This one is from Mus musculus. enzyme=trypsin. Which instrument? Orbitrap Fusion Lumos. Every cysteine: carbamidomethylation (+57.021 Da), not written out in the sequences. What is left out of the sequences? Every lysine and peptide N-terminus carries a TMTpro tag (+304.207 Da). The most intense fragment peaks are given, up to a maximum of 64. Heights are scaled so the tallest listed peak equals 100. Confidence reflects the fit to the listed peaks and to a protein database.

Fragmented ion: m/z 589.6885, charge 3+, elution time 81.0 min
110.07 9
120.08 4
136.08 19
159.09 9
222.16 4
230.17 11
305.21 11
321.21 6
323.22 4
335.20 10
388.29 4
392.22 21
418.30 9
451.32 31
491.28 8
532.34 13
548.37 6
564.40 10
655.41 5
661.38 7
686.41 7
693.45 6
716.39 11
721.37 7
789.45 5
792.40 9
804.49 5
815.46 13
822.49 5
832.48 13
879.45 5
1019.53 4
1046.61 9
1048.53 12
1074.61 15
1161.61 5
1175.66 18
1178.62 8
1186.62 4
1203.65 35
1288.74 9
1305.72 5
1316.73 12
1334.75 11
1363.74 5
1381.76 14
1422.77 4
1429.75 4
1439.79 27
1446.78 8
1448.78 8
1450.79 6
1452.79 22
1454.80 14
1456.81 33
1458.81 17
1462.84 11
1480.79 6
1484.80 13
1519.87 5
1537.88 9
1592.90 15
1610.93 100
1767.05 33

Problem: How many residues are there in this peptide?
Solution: 9 residues in total.

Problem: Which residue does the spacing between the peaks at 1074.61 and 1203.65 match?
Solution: The interval measures 129.04 and matches glutamate (E), residue mass 129.04.

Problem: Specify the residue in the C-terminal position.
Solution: That is lysine (K).

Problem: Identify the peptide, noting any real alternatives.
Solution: {"LREEIEELK": 0.99}

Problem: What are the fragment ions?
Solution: y1 451.32; y2 564.40; y3 693.45; y4 822.49; b1 418.30; b4 832.48; b6 1074.61; b7 1203.65; b8 1316.73; y7-H2O 1175.66; b3-NH3 686.41; b4-NH3 815.46; b7-NH3 1186.62; a4 804.49; a6 1046.61; a8 1288.74; p 1767.05; cleaved tag 305.21